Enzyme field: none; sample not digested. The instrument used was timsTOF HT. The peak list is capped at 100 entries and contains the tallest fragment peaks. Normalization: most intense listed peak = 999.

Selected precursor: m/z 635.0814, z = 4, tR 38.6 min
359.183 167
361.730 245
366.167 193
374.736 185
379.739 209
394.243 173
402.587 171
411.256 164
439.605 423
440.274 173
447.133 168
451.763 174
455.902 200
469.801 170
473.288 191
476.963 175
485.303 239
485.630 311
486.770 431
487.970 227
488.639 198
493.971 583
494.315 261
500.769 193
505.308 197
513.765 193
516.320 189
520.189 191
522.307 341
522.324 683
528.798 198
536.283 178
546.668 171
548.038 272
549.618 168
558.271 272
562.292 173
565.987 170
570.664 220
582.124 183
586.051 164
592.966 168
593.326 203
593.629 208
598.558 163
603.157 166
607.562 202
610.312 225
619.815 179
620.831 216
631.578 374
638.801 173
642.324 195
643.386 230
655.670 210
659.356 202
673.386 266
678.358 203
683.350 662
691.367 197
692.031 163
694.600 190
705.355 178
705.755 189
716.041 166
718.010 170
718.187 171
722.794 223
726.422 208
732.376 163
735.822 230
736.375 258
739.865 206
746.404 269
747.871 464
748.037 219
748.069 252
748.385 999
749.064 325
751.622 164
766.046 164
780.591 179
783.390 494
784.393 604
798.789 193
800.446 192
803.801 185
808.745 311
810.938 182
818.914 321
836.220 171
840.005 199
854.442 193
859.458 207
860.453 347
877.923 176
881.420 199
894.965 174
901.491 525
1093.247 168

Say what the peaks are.
455.902  y11(3+)
485.303  b4
486.770  b9(2+)
562.292  y9(2+)
610.312  y10-17(2+)
642.324  b12-18(2+)
673.386  b6
683.350  y11(2+)
747.871  y12(2+)
766.046  y20(3+)
783.390  y13(2+)
808.745  y21(3+)
818.914  y14(2+)
859.458  b15(2+)
894.965  b16(2+)
901.491  b8

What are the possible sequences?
{"IKKDSTLDAAEEIFRAWNSQKS": 0.99}

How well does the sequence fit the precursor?
Compared with the calculated m/z (635.0803), the error amounts to +1.7 ppm.

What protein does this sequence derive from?
Kynurenine--oxoglutarate transaminase 3 (Kyat3, Q71RI9), residues 434 to 455.

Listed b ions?
b4, b6, b8, b9, b15 and b16.

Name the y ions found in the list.
y9, y11, y12, y13, y14, y20 and y21.